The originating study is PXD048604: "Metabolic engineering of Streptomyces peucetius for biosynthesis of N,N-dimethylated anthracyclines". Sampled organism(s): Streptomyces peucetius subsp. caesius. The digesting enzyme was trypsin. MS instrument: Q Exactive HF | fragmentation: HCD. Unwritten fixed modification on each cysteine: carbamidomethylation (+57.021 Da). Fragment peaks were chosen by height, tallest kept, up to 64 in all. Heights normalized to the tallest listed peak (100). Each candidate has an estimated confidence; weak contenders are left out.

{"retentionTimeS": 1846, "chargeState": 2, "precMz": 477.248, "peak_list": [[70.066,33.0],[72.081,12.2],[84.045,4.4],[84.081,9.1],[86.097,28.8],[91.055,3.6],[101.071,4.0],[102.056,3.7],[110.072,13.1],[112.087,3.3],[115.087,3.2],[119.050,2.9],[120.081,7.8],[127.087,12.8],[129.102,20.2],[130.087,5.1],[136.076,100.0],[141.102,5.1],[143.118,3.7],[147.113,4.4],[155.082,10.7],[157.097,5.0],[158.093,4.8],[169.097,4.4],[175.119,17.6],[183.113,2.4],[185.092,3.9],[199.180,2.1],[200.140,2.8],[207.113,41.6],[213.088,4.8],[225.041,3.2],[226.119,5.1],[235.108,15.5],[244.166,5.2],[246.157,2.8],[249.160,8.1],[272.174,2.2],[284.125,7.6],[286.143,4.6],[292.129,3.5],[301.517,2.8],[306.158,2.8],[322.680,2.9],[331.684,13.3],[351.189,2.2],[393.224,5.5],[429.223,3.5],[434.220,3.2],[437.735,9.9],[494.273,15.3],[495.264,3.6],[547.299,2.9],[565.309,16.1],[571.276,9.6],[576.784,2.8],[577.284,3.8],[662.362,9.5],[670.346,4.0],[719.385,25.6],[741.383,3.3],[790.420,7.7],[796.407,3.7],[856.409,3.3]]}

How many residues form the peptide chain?
Length: 9 residues.

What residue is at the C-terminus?
Arginine, written R.

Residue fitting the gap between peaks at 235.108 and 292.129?
Gap of 57.021 observed, consistent with residue mass 57.021 for glycine (G).

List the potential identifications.
YAGPATFAR
Confidence: very high, 99%
Also possible: none

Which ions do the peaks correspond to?
y1 +R = 175.119, y2 +A = 246.157, y3 +F = 393.224, y4 +T = 494.273, y5 +A = 565.309, y6 +P = 662.362, y6++ = 331.684, y7 +G = 719.385, y8 +A = 790.420, b2 +YA = 235.108, b3 +G = 292.129, y1-NH3 = 158.093, y5-H2O = 547.299, y6-H2O++ = 322.680, y7-H2O++ = 351.189, a2 = 207.113, int GP-CO = 127.087, int PA-CO = 141.102, int GP = 155.082, int PA = 169.097, int AGP = 226.119, imm P = 70.066, imm R-NH3 = 112.087, imm F = 120.081, imm Y = 136.076

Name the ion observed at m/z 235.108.
The m/z 235.108 peak is b2, meaning the first 2 residues (YA), charge 1+.

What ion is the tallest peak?
The peak at m/z 136.076 belongs to imm Y, i.e. the immonium ion of tyrosine.

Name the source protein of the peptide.
Agmatinase (speB, A0ABY6I5F6), residues 19 to 27.